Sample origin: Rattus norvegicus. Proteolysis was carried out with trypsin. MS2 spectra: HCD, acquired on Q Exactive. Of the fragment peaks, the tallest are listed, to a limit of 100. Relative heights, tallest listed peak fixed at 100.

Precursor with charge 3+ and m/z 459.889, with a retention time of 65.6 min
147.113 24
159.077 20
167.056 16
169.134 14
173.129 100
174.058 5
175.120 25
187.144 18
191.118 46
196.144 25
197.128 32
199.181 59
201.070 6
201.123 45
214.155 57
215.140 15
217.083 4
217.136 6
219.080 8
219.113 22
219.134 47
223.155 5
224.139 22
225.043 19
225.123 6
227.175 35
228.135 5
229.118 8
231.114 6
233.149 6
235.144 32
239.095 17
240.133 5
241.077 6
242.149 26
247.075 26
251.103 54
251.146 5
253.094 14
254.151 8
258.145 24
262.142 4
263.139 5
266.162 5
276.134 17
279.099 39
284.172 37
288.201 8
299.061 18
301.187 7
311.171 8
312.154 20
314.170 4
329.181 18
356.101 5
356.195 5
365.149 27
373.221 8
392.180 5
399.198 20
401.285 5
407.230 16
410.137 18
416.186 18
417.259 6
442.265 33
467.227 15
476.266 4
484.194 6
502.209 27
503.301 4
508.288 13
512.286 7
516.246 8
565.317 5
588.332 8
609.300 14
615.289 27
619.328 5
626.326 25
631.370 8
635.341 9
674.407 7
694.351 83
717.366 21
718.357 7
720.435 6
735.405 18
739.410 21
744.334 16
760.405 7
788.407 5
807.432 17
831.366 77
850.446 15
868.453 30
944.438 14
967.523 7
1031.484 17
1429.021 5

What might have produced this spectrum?
GAFASLSELHCDK - 99%

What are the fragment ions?
y7 (831.366), y3 (365.149), y4 (502.209), y5 (615.289), y1 (147.113), y7^2 (416.186), y9 (1031.484), b3 (276.134), y6 (744.334), y9^2 (516.246), y4-H2O (484.194), y2 (262.142)

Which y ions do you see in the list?
y1, y2, y3, y4, y5, y6, y7 and y9.

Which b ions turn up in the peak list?
b3.